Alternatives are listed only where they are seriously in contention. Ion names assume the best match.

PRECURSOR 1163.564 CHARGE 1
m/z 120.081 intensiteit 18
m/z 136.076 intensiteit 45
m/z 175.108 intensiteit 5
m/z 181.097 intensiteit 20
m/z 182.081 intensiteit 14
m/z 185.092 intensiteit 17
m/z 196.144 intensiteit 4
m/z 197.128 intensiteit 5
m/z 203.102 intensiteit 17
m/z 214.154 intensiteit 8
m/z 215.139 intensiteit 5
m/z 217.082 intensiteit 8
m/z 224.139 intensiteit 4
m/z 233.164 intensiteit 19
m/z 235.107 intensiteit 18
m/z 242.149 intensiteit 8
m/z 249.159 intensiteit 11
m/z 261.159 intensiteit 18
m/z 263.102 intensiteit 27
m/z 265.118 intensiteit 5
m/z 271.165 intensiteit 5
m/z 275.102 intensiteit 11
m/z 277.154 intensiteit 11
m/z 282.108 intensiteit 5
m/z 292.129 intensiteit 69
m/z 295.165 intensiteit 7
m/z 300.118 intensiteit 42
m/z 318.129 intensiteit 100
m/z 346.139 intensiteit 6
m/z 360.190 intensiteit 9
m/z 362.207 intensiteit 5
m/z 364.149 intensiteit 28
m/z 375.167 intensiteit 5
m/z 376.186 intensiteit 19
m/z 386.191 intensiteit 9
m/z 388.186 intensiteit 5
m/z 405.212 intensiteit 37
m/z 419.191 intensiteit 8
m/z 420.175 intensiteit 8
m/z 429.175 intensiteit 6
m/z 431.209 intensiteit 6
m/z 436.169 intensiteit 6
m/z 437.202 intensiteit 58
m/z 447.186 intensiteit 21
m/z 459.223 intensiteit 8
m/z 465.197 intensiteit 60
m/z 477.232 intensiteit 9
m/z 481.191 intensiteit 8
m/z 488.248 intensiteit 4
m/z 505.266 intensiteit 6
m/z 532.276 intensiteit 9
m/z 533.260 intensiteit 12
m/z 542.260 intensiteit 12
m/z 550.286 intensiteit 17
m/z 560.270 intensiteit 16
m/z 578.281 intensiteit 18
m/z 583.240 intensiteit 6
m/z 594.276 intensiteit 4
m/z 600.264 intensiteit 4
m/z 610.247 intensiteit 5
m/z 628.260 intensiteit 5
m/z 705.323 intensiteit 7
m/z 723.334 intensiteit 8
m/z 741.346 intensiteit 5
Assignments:
182.081 → y1 +Y
295.165 → y2 +L
203.102 → b2 +TT
318.129 → b3 +D
465.197 → b4 +F
578.281 → b5 +I
741.346 → b6 +Y
277.154 → y2-H2O
405.212 → y3-H2O
447.186 → b4-H2O
560.270 → b5-H2O
723.334 → b6-H2O
175.108 → a2
437.202 → a4
550.286 → a5
346.139 → int TDF-H2O
364.149 → int TDF
376.186 → int DFI
477.232 → int TDFI
120.081 → Imm-F
136.076 → Imm-Y
Match: TTDFIYQLY
Confidence: almost certain
Close rivals: none
PTMs: none | Calculated mass: 1162.5546 Da | Explained intensity: 53% | Bond coverage: 7 of 8 | Protein match: ATP-dependent 6-phosphofructokinase, platelet type (PFKP, Q01813) | Position in protein: 646-654 | Species: Homo sapiens

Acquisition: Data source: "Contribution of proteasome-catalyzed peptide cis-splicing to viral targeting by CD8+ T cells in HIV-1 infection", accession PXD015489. The sample was sourced from Homo sapiens. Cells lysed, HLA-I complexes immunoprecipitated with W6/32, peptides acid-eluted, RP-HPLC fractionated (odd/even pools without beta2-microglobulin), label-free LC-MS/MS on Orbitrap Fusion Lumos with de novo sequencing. Sample conditions: strain: C8166; material: T cell line cells; treatment: uninfected; extract: HLA class I-bound peptides (W6/32 immunoprecipitation). Digestion: none; peptides measured without protease treatment. Spectrometer: Orbitrap Fusion Lumos.